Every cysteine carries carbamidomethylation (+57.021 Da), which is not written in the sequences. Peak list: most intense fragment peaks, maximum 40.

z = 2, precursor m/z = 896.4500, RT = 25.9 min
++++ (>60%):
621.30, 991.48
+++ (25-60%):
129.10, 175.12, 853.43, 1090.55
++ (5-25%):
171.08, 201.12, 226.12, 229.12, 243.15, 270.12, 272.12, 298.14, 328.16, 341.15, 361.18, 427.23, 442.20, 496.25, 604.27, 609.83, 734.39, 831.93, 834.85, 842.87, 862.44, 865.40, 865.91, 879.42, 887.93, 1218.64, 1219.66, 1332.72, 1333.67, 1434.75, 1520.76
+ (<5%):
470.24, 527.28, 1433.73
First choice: [Carbamyl]-DISTNKVEQIPYGER
Certainty: 0.99
Not ruled out: none
Chemical formula: C76H122N22O28
Error: +3.1 ppm
Cleavages seen: 10 of 14
Protein match: YLP motif-containing protein 1 (YLPM1, P49750)
Protein positions: 1647-1661
Taxon: Homo sapiens
Precursor neutral mass: 1790.885 Da
Order not shown by the fragments: D1-I2, T4-N5, P11-Y12, G13-E14
Peak labels:
- y_5, 621.30
- y_8, 991.48
- y_9, 1090.55
- y_1, 175.12
- int(IS), 201.12
- y_7, 862.44
- b_3-H2O, 341.15
- b_2, 272.12
- y_6, 734.39
- y_10, 1218.64
- y_5-NH3, 604.27
- precursor-NH3++, 887.93
- int(NK), 243.15
- y_8++, 496.25
- b_4-H2O, 442.20
- int(VE), 229.12
- y_13, 1520.76
- y_12 isotope, 1434.75
- y_10++, 609.83
- y_3, 361.18
- y_12, 1433.73

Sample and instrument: The biological source of the sample is Homo sapiens. Conditions of this sample: material: lung tissue; clinical group: lung squamous cell carcinoma tumor; method: label-free LC-MS/MS, Q Exactive, basic reversed-phase fractionation; fraction: bRPLC fraction 06. Enzymatic digestion was performed using trypsin. Fragmentation mode: HCD.